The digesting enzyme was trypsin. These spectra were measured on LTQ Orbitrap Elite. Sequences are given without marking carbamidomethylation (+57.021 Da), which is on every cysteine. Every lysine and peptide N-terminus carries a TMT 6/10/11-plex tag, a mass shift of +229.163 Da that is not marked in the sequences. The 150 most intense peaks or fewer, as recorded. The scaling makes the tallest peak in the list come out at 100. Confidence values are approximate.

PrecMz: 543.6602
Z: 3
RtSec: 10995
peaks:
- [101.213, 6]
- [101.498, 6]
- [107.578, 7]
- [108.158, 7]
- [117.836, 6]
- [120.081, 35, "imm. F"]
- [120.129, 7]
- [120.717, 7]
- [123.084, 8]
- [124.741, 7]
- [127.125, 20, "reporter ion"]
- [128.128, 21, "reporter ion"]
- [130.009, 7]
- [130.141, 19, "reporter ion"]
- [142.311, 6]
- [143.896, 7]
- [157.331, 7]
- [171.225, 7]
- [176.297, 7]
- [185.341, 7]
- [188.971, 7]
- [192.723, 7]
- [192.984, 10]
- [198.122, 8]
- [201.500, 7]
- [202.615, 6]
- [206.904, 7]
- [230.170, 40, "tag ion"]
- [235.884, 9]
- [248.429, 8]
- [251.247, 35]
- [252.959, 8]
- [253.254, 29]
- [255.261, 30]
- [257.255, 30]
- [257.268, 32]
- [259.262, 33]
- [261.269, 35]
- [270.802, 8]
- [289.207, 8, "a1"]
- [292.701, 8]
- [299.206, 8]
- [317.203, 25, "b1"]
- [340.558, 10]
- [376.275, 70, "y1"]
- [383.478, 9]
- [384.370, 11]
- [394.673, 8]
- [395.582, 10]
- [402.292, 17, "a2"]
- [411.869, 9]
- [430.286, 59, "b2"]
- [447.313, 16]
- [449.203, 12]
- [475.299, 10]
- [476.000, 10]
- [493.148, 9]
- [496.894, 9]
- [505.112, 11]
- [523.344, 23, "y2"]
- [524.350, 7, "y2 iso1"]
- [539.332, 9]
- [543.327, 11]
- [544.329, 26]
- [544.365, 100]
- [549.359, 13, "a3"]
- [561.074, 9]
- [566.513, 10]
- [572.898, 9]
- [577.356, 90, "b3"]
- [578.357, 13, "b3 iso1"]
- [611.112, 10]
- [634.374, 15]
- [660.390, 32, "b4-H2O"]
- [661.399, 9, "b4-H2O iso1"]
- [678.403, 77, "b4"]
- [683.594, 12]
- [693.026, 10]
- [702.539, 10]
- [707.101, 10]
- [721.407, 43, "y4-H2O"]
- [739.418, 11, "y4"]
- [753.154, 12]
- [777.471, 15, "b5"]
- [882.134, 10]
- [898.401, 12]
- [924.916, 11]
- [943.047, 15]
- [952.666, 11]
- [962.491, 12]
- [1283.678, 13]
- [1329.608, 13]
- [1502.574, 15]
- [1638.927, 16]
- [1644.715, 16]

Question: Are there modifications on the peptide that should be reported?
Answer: No, nothing to report.

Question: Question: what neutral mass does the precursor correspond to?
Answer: 1627.959 Da. Working: subtract the proton mass 1.00728 from the m/z, then multiply by 3.

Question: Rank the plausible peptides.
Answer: SLFTVLDTFK, near certain, 99%

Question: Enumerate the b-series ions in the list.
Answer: b1, b2, b3, b4 and b5.

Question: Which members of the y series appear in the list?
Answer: y1, y2 and y4.

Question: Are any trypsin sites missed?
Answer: Zero.